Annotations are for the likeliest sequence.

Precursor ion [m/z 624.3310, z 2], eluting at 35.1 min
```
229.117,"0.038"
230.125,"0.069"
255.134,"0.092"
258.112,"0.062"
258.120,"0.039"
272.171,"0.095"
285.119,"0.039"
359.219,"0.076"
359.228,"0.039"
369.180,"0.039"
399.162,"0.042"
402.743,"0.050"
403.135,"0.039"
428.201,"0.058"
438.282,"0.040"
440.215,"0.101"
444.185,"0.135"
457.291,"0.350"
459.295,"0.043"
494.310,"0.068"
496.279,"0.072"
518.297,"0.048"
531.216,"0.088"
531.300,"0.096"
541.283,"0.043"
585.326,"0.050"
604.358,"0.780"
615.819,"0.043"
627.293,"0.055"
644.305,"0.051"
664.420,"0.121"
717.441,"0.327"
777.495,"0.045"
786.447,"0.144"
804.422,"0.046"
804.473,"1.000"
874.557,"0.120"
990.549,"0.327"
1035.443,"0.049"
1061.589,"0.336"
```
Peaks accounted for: y2 +PR (272.171); y4 +GK (457.291); y5 +F (604.358); y6 +L (717.441); y6++ (359.228); y7 +S (804.473); y7++ (402.743); y8 +W (990.549); y9 +A (1061.589); y9++ (531.300); b3 +GEA (258.112); b4 +W (444.185); b5 +S (531.216); b6 +L (644.305); y7-H2O (786.447); prec-NH3++ (615.819)
Best hit: GEAWSLFGKPR (99%)
PTMs: none
Chemical formula: C58H86N16O15
Intensity explained: 73%
Bonds covered: 7 of 10
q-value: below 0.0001
Source protein: Alpha2 macroglobulin domain-containing extracellular protein (CCNA_03686, A0A0H3CDR9)
Position in protein: 81-91
Taxon: Caulobacter vibrioides
Measured neutral mass: 1246.647 Da
Stretches of unproven order: G1-E2, G8-K9, P10-R11

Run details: The sample material stems from Caulobacter vibrioides NA1000. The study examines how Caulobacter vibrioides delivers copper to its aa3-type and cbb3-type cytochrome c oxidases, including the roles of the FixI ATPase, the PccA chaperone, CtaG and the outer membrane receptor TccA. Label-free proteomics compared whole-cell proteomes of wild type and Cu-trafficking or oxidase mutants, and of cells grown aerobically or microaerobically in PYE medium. Sample details: strain: NA1000; material: whole cells. Enzyme: trypsin. Acquisition was done on timsTOF Pro.